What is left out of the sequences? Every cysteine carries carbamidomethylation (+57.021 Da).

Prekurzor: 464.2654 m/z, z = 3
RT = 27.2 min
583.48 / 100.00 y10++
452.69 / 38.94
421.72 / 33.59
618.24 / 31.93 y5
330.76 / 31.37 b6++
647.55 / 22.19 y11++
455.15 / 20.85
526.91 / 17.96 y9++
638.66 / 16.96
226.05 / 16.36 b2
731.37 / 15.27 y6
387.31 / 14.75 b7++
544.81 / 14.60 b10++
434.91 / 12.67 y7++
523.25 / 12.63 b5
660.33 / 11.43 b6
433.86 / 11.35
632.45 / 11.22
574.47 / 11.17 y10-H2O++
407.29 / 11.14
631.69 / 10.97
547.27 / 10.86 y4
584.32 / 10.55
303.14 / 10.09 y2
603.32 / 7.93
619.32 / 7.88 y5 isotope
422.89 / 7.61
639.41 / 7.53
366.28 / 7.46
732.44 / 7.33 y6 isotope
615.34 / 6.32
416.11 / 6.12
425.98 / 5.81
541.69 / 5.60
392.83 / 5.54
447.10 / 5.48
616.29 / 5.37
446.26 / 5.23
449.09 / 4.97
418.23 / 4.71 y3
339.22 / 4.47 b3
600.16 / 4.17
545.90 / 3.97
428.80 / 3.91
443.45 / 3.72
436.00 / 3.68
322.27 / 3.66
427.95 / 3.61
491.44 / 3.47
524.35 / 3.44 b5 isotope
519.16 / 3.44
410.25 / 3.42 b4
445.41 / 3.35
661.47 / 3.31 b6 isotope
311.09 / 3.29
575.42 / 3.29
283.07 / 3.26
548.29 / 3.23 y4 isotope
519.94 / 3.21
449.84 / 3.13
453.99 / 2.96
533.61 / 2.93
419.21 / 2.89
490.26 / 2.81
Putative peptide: PQLAIHLAEDRK
Estimated confidence: confident
Modified residues: none; Chemical formula: C61H103N19O18; Monoisotopic mass: 1389.7728 Da; Backbone bonds with an ion: 10 of 11; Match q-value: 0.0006; Protein's organism: Mycobacterium tuberculosis; Residues whose order the peaks leave open: R11-K12

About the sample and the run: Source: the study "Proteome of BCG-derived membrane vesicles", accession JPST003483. This sample is of Mycobacterium tuberculosis variant bovis BCG origin. Conditions of this sample: strain: BCG; material: membrane vesicles; extract: SDS-PAGE in-gel tryptic digest. The protease used was trypsin. Spectra were acquired on LTQ Orbitrap Velos Pro. Low-resolution MS/MS; allow 0.5 m/z on fragment masses.